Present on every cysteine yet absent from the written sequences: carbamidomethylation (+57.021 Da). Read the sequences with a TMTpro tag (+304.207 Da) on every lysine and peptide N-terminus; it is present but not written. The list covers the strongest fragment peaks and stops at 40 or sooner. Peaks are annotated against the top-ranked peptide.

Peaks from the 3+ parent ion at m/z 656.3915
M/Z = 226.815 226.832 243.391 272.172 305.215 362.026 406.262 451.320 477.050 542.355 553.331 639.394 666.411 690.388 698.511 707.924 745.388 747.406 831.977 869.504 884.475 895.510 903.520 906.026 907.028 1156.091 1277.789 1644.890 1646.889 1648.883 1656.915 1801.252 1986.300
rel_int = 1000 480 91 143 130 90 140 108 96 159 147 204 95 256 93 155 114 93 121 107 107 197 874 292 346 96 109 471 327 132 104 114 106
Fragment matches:
| m/z | ion |
|---|---|
| 451.32 | y1 +K |
| 542.36 | y4++ +AEK |
| 1277.79 | y6 +GH |
| 639.39 | y6++ |
| 707.92 | y7++ +H |
| 406.26 | b1 +T |
| 553.33 | b2 +F |
| 690.39 | b3 +H |
| 747.41 | b4 +G |
| 884.48 | b5 +H |
| 305.22 | tag ion |
Matches:
* TFHGHAEKK (prob. 99%)
Modified residues: only the fixed ones; Calculated mass: 1966.1570 Da; Precursor error: -2.2 ppm; Matched intensity: 23%; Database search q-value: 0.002; Protein match: Small ribosomal subunit protein uS19 (rpsS, Q6MJ18)

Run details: Organism of origin: Bdellovibrio bacteriovorus HD100. The study measures the proteome of the predatory bacterium Bdellovibrio bacteriovorus HD100 across its whole predatory life cycle on Escherichia coli K-12 MG1655 prey, sampling from 15 min to 7 h after mixing, plus attack-phase predator and prey-only controls. Each biological replicate (five in total) was TMTpro 18-plex labelled with a pooled reference, then fractionated at high pH before LC-MS/MS. Peptides were generated by digestion with trypsin. These spectra were measured on Orbitrap Fusion Lumos.